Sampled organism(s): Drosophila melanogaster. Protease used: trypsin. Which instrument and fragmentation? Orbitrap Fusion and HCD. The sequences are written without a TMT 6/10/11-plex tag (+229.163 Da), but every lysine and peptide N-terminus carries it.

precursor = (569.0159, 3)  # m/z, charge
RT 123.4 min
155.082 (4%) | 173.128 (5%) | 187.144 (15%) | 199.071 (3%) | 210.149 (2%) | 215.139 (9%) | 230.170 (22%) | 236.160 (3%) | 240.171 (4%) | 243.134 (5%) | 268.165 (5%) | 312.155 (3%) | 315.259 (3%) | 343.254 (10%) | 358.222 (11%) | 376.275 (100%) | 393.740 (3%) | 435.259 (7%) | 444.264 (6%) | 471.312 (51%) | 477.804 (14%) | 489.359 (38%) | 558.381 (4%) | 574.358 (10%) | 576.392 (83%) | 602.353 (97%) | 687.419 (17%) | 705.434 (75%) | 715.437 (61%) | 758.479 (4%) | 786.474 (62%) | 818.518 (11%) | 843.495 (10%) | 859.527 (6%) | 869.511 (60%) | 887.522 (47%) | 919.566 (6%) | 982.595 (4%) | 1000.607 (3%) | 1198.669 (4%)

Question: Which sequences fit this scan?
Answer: LQMLATIESIK, probability 0.99

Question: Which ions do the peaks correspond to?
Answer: y1 = 376.275 | y2 = 489.359 | y3 = 576.392 | y4 = 705.434 | y5 = 818.518 | y6 = 919.566 | b1 = 343.254 | b2 = 471.312 | b3 = 602.353 | b4 = 715.437 | b5 = 786.474 | b6 = 887.522 | b7 = 1000.607 | y3-H2O = 558.381 | y4-H2O = 687.419 | b6-H2O = 869.511 | b7-H2O = 982.595 | b9-H2O = 1198.669 | a1 = 315.259 | a3 = 574.358 | a5 = 758.479 | a6 = 859.527 | int TI-CO = 187.144 | int TI = 215.139 | int IE = 243.134 | cleaved tag = 230.170

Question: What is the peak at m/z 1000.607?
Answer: The peak at m/z 1000.607 comes from b7, that is, the first 7 residues (LQMLATI), charge 1+.